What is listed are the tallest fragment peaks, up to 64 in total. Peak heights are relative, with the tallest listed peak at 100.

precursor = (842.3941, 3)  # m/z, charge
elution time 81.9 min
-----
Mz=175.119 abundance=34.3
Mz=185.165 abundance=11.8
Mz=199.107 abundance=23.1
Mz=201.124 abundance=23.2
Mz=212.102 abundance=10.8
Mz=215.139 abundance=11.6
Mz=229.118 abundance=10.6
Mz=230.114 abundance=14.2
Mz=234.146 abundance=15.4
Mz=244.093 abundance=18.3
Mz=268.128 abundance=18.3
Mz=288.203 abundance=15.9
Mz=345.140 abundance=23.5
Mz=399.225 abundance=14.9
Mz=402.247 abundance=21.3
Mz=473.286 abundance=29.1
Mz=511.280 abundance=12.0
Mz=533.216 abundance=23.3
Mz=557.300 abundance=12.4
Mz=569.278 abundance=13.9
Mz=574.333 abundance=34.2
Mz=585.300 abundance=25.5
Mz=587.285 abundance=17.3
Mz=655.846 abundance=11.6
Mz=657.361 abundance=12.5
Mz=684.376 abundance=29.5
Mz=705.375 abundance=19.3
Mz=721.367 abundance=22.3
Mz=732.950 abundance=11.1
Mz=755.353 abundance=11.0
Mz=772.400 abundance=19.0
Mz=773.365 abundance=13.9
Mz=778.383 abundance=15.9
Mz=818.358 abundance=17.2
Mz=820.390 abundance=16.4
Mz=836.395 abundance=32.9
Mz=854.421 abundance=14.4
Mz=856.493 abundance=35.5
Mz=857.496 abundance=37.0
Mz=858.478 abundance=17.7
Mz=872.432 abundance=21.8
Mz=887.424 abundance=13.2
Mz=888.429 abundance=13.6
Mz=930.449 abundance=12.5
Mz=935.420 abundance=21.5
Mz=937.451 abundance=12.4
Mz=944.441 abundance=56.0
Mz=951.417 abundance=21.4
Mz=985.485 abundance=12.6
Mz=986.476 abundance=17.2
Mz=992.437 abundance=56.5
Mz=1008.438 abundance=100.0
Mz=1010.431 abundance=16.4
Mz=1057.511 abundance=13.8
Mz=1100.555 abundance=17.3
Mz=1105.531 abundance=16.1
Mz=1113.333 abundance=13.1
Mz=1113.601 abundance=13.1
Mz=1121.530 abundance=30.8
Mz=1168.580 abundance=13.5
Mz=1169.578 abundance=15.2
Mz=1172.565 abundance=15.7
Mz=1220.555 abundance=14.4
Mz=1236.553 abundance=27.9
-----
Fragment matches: y1+ (175.119) | y2+ (288.203) | y3+ (402.247) | y4+ (473.286) | y5+ (574.333) | y6+ (721.367) | y7+ (836.395) | y8+ (951.417) | y9+ (1008.438) | y10+ (1121.530) | y11+ (1236.553) | b6+ (587.285) | b7+ (773.365) | b8+ (872.432) | y5-NH3+ (557.300) | y7-CH4SO+ (772.400) | y8-CH4SO+ (887.424) | y9-CH4SO+ (944.441) | y15-H2O++ (818.358) | b6-H2O+ (569.278) | b7-H2O+ (755.353) | b8-H2O+ (854.421) | int. TQD (345.140) | int. PTSL (399.225) | int. PTSLW (585.300) | int. PTSLWV (684.376) | y8-CH4SO+ isotope (888.429)
Match: GMPTSLWVSTTQDLGDDM[Oxidation]TANLR
Posterior probability: 99%
Other possibilities: none
Formula: C105H169N29O39S2
Calculated monoisotopic mass: 2524.1574 Da
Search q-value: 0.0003
Organism: Ectocarpus siliculosus
Residues the ladder does not order: G1-L6, S9-Q12

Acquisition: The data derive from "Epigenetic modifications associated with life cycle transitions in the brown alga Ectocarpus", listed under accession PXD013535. Derived from Ectocarpus siliculosus. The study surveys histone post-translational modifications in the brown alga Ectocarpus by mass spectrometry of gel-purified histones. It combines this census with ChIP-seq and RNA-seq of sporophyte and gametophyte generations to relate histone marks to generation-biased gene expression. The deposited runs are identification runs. Recorded for this sample: strain: Ec32; material: histones from isolated nuclei; extract: acid-extracted histones, SDS-PAGE gel band, protease digest. Proteins were cut into peptides with trypsin. The peptide ions were fragmented by HCD; the mass spectrometer was Q Exactive HF-X.